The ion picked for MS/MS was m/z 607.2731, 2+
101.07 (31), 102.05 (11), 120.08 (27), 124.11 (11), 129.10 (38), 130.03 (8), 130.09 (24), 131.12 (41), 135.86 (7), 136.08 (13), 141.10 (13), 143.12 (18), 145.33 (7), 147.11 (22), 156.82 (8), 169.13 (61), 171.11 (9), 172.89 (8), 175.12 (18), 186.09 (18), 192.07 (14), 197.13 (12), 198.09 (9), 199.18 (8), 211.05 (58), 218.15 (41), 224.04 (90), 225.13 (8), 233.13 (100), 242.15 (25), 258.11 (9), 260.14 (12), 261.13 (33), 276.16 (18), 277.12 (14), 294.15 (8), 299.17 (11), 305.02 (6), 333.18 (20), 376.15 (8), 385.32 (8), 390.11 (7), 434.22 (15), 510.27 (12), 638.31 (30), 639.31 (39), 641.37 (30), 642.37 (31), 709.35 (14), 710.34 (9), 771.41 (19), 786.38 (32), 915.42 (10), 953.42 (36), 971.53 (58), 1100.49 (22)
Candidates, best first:
1. M[Oxidation]LDEAGFTDAK (99%)
Modifications: oxidation on M1; Calculated mass: 1212.5333 Da; Precursor mass error: -1.3 ppm; Backbone bonds with an ion: 8 of 10; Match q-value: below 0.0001; From protein: Nicotinate phosphoribosyltransferase (pncB, O32090); Taxon: Bacillus subtilis; Residues whose order the peaks leave open: M1-L2, G6-F7
Fragment assignments:
102.05 → imm(E)
120.08 → imm(F)
129.10 → y1-H2O
130.09 → y1-NH3
147.11 → y1
197.13 → b2-CH4SO
218.15 → y2
233.13 → a2
258.11 → EAG internal
261.13 → b2
333.18 → y3
376.15 → b3
434.22 → y4
638.31 → y6
709.35 → y7
953.42 → y9

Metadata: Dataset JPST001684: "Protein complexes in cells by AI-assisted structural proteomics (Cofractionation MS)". The sample was obtained from Bacillus subtilis subsp. subtilis str. 168. Recorded for this sample: strain: 168. The protease used was trypsin. Measured on Q Exactive.